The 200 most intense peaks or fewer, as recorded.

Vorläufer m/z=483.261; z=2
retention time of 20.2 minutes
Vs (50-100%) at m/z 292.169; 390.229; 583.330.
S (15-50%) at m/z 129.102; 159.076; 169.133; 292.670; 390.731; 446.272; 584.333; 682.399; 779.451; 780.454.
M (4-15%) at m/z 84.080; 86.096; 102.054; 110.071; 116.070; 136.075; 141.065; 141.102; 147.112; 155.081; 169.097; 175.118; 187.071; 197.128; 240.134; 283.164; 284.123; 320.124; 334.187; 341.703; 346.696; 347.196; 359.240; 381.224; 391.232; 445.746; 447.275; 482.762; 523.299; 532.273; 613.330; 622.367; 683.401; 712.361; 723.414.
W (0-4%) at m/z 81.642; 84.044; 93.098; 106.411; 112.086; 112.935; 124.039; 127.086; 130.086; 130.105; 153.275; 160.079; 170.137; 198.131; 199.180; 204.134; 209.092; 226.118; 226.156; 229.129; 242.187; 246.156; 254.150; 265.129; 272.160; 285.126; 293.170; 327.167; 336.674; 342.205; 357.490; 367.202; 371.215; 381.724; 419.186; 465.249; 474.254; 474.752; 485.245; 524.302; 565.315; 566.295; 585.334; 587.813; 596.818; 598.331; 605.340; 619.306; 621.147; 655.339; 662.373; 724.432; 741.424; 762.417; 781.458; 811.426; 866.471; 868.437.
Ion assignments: y1 (175.118) | y2 (246.156) | y3 (359.240) | y4 (446.272) | y5 (583.330) | y5++ (292.169) | y6 (682.399) | y6++ (341.703) | y7 (779.451) | y7++ (390.229) | b2 (187.071) | b3 (284.123) | y2-NH3 (229.129) | y5-H2O (565.315) | y5-H2O++ (283.164) | y7-H2O++ (381.224) | y8-H2O++ (445.746) | a2 (159.076) | precursor-H2O++ (474.254) | precursor-NH3++ (474.752) | int. PV-CO (169.133) | int. PV (197.128) | int. SIA-H2O (254.150) | int. SIA (272.160) | int. PVH (334.187) | int. PVHSIA (605.340) | imm. E-H2O (84.044) | imm. L/I (86.096) | imm. E (102.054) | imm. H (110.071) | imm. R-NH3 (112.086) | a2 isotope (160.079) | int. PV-CO isotope (170.137) | int. PV isotope (198.131) | b3 isotope (285.126) | y5++ isotope (292.670) | y5++ 2nd isotope (293.170) | y6++ isotope (342.205) | y7-H2O++ isotope (381.724) | y7++ isotope (390.731) | y7++ 2nd isotope (391.232) | y4 isotope (447.275) | y5 isotope (584.333) | y5 2nd isotope (585.334) | y6 isotope (683.401) | y7 isotope (780.454) | y7 2nd isotope (781.458)
Leading candidate: GEPVHSIAR
Reliability: near certain
PTMs: none; Molecular formula: C41H68N14O13; Calculated mass: 964.5090 Da; Share of listed intensity explained: 73%; Cleavages seen: 7 of 8; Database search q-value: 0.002; Specificity: one end was not made by the enzyme; Order taken from the database: G1-E2

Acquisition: Source species: Prevotella intermedia ATCC 25611 = DSM 20706. The sample: strain: ATCC 25611. Proteins were digested with trypsin. Measurements were performed with Orbitrap Fusion Lumos as the instrument.